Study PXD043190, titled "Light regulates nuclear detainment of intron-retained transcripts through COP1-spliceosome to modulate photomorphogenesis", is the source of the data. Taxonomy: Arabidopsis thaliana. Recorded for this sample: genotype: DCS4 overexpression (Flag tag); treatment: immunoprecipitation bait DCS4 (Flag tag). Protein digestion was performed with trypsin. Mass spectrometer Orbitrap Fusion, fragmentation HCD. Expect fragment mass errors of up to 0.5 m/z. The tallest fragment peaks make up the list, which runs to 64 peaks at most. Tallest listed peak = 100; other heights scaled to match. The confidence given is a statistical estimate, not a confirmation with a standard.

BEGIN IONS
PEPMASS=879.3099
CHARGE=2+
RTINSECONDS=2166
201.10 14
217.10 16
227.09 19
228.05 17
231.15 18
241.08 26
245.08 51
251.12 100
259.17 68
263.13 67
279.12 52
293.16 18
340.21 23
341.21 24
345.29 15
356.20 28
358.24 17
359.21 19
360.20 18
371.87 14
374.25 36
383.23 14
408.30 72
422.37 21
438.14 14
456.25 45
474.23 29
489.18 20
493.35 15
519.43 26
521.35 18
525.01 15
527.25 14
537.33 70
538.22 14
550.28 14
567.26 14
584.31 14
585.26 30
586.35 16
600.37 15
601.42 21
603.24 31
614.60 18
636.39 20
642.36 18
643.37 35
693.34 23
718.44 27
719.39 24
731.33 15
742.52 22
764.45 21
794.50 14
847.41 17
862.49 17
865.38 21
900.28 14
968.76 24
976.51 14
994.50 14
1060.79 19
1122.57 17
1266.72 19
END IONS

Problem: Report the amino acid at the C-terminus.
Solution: E (glutamate).

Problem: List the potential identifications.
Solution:
#1 DYEEVGAEGGDDEEDE, 99%

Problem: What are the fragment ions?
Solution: 263.13: y(2) | 521.35: y(4) | 865.38: y(8) | 994.50: y(9) | 279.12: b(2) | 408.30: b(3) | 537.33: b(4) | 693.34: b(6) | 764.45: b(7) | 374.25: y(3)-H2O | 847.41: y(8)-H2O | 251.12: a(2) | 636.39: b(5) or y(5) | 1122.57: b(11) or y(11) | 538.22: b(4) 13C

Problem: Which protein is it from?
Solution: Tubulin alpha-5 chain (TUBA5, B9DHQ0), residues 431 to 446 (not unique: other genes encoding it, 1).

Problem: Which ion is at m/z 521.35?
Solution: That's y(4) at m/z 521.35, in other words the last 4 residues (EEDE), charge 1+.